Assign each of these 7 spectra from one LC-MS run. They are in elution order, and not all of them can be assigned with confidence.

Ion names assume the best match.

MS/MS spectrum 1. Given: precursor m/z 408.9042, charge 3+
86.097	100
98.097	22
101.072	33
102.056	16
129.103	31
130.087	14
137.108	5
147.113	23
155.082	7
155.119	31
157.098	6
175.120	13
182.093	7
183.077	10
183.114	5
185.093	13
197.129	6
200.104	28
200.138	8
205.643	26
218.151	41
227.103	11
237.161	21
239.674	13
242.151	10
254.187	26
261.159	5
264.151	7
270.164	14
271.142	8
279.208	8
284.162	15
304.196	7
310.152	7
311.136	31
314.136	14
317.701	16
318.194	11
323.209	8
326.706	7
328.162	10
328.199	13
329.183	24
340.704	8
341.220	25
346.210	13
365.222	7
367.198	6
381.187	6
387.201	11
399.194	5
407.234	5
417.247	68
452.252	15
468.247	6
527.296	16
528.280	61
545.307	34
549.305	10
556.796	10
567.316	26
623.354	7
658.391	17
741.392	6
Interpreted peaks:
86.097 → imm. L/I
98.097 → a1
101.072 → imm. Q
102.056 → imm. E
129.103 → y1-H2O
130.087 → y1-NH3
147.113 → y1
157.098 → internal SP-CO
185.093 → internal SP
200.104 → internal QA
200.138 → y2-H2O
218.151 → y2
227.103 → internal PE
237.161 → b2-NH3
242.151 → internal LQ
254.187 → b2
271.142 → internal AQA
284.162 → b5^2+
314.136 → internal SPE
323.209 → b3-H2O
328.162 → internal QAQ
328.199 → y3-H2O
329.183 → y3-NH3
340.704 → b6^2+
341.220 → b3
346.210 → y3
417.247 → y4
468.247 → internal PELQ
528.280 → y5-NH3
545.307 → y5
549.305 → b5-H2O
567.316 → b5
658.391 → y6
Putative IDs:
  [+26.0157]-VKSPELQAQAK, 85%
  another sequence or form, 15%
Modified residues: an acetaldehyde adduct on the N-terminus; Mass error: +2.8 ppm; Bonds covered: 8 of 10; Order taken from the database: V1-K2, P4-E5

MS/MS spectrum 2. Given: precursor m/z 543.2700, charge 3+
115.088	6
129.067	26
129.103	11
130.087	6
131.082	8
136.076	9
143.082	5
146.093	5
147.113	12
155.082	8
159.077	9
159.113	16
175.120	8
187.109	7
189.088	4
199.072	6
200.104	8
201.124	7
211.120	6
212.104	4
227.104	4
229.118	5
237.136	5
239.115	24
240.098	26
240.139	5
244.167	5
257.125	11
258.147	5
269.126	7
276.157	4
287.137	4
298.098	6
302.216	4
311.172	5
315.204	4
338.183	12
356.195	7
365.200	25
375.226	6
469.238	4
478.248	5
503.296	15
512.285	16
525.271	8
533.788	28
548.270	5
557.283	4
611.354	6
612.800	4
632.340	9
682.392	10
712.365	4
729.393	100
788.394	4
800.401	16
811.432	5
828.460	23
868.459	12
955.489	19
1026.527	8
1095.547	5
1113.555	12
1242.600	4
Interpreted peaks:
129.067 → b2
129.103 → y1-H2O
130.087 → y1-NH3
147.113 → y1
200.104 → b3
258.147 → y2-H2O
269.126 → b4-H2O
276.157 → y2
287.137 → b4
375.226 → y3
469.238 → y9-H2O^2+
478.248 → y9^2+
512.285 → y4
557.283 → y11^2+
611.354 → y5
612.800 → y12-H2O^2+
682.392 → y6
811.432 → y7
868.459 → y8
955.489 → y9
1026.527 → y10
1095.547 → y11-H2O
1113.555 → y11
1242.600 → y12
Putative IDs:
  GAASVESASGEAVHVEK, 99%
Modified residues: none; Mass error: +2.0 ppm; Bonds covered: 15 of 16; Order taken from the database: G1-A2

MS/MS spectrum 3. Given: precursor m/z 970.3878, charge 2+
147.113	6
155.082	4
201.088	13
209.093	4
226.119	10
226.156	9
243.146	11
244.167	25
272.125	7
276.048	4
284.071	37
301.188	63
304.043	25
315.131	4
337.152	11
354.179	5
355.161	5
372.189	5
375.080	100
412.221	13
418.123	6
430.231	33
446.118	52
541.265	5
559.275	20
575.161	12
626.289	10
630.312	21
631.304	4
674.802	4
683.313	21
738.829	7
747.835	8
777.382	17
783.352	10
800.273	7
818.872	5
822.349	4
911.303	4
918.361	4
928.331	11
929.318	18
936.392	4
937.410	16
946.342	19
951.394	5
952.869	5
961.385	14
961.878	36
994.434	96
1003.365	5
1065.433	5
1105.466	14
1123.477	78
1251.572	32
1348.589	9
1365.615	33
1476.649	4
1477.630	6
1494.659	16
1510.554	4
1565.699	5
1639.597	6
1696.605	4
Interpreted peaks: no assignments
Putative IDs: none found

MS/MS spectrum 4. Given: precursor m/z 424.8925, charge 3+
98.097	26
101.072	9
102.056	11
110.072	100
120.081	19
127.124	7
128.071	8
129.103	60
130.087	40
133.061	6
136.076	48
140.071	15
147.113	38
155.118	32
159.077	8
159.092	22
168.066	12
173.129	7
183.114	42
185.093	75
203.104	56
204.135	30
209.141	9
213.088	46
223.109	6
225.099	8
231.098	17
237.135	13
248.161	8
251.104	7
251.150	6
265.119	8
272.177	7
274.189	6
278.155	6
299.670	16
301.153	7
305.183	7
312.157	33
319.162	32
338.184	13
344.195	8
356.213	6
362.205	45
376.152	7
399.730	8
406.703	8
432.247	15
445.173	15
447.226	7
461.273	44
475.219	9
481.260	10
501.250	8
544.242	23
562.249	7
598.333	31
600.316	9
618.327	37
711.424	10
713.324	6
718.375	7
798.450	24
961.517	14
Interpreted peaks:
98.097 → a1
102.056 → imm. E
110.072 → imm. H
129.103 → y1-H2O
130.087 → y1-NH3
136.076 → imm. Y
147.113 → y1
155.118 → a2
159.077 → internal GT
183.114 → b2
209.141 → internal HV-CO
223.109 → internal YS-CO
237.135 → internal HV
248.161 → y2
251.104 → internal YS
251.150 → internal LH
299.670 → y6^2+
305.183 → y3
312.157 → b3
338.184 → internal SLH
344.195 → y4-H2O
356.213 → y7^2+
362.205 → y4
399.730 → y8^2+
406.703 → b7^2+
447.226 → b8-H2O^2+
461.273 → y5
475.219 → b4
481.260 → y9^2+
501.250 → internal YSLH
544.242 → b5-H2O
562.249 → b5
598.333 → y6
711.424 → y7
798.450 → y8
961.517 → y9
Putative IDs:
  [+26.0157]-VGEYSLHVGGTK, 90%
Modified residues: an acetaldehyde adduct on the N-terminus; Mass error: +3.7 ppm; Bonds covered: 10 of 11; Order taken from the database: V1-G2

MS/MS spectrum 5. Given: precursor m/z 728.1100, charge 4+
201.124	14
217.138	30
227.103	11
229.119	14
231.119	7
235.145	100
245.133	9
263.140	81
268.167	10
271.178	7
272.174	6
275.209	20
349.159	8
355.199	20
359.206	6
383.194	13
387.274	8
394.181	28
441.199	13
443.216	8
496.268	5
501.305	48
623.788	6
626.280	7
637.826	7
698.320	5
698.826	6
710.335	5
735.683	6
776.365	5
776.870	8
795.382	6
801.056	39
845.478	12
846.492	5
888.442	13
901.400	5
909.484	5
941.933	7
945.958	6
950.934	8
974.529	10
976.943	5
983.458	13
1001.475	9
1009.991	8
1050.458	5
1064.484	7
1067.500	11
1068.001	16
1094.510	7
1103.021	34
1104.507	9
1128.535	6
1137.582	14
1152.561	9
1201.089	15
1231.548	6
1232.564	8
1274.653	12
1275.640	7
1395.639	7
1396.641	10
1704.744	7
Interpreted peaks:
201.124 → internal TV
227.103 → internal PE
231.119 → internal VM
235.145 → a2
245.133 → b2-H2O
263.140 → b2
268.167 → internal PVA
275.209 → y2
355.199 → internal PEK
383.194 → internal PVAD
394.181 → b3
501.305 → y4
626.280 → internal PVADQD
637.826 → y11^2+
735.683 → y19^3+
801.056 → y21^3+
845.478 → y8
888.442 → y15^2+
945.958 → y16^2+
1001.475 → y17-NH3^2+
1009.991 → y17^2+
1067.500 → y18^2+
1068.001 → y18^2+ iso1
1094.510 → y19-NH3^2+
1103.021 → y19^2+
1137.582 → y10
1152.561 → y20^2+
1201.089 → y21^2+
1274.653 → y11
Putative IDs:
  YVMLPVADQDNC[+57.0215]VKHYEGSTVPEKK with an M+2 precursor, 99%
Modified residues: carbamidomethylation on C12; Bonds covered: 14 of 24; Order taken from the database: Y1-V2, N11-K14, Y16-E17, G18-V21, P22-E23

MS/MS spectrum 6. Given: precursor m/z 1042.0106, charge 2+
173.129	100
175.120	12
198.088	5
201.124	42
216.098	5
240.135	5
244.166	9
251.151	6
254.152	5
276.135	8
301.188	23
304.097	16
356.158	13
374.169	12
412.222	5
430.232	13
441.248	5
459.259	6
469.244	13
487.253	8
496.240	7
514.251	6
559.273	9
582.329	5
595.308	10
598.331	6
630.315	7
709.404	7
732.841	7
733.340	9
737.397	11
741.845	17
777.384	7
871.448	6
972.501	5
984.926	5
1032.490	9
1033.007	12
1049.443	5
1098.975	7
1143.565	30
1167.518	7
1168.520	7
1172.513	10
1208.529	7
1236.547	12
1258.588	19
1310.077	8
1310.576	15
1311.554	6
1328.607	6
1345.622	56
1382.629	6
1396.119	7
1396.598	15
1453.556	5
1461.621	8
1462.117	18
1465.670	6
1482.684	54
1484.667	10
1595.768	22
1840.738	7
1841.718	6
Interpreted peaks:
173.129 → internal SL-CO
175.120 → y1
198.088 → internal SQ-H2O
201.124 → internal SL
216.098 → internal SQ
251.151 → internal LH
356.158 → b4-H2O
374.169 → b4
459.259 → a5
469.244 → b5-H2O
487.253 → b5
582.329 → b6-H2O
595.308 → y4
709.404 → a7
732.841 → y12-H2O^2+
733.340 → y12-H2O^2+ iso1
737.397 → b7
741.845 → y12^2+
871.448 → y6
972.501 → y7
1033.007 → precursor-NH3^2+
1143.565 → y9
1258.588 → y10
1328.607 → y11-NH3
1345.622 → y11
1482.684 → y12
1595.768 → y13
Putative IDs:
  ASQSLLHSN[+0.9840]GNTYLSWFR with an M+1 precursor, 90%
Modified residues: deamidation on N9; Bonds covered: 10 of 17; Order taken from the database: A1-S4, G10-N11, Y13-L14, S15-F17

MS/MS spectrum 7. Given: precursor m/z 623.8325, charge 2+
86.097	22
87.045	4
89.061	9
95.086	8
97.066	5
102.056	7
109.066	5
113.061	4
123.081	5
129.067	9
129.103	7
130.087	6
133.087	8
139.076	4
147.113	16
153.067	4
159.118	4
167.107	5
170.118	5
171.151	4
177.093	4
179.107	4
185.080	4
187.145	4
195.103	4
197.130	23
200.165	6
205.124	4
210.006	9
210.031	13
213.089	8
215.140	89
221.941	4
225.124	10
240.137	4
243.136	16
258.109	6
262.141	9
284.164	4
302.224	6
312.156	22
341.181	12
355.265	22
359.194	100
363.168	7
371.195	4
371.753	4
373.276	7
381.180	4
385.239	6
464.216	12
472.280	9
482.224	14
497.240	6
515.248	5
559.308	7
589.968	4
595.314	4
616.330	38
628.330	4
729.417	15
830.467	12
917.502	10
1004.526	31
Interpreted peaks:
86.097 → imm. L/I
102.056 → a1
129.103 → y1-H2O
130.087 → y1-NH3
147.113 → y1
213.089 → internal PD
215.140 → a2
225.124 → b2-H2O
243.136 → b2
262.141 → y2
312.156 → b3-H2O
341.181 → y3-H2O
359.194 → y3
472.280 → y4
559.308 → y5
616.330 → y6
729.417 → y7
830.467 → y8
917.502 → y9
1004.526 → y10
Putative IDs:
  EISSTLGSIPDK, 99%
Modified residues: none; Mass error: +4.2 ppm; Bonds covered: 10 of 11; Order taken from the database: E1-I2

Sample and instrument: The biological source of the sample is Ursus arctos arctos. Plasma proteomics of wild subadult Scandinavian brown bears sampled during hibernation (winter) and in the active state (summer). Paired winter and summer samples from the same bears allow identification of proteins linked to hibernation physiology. The sample: material: blood plasma (EDTA); extract: 50K MWCO filter permeate. Enzymatic digestion was performed using trypsin. How were the spectra acquired? On Q Exactive HF, using HCD.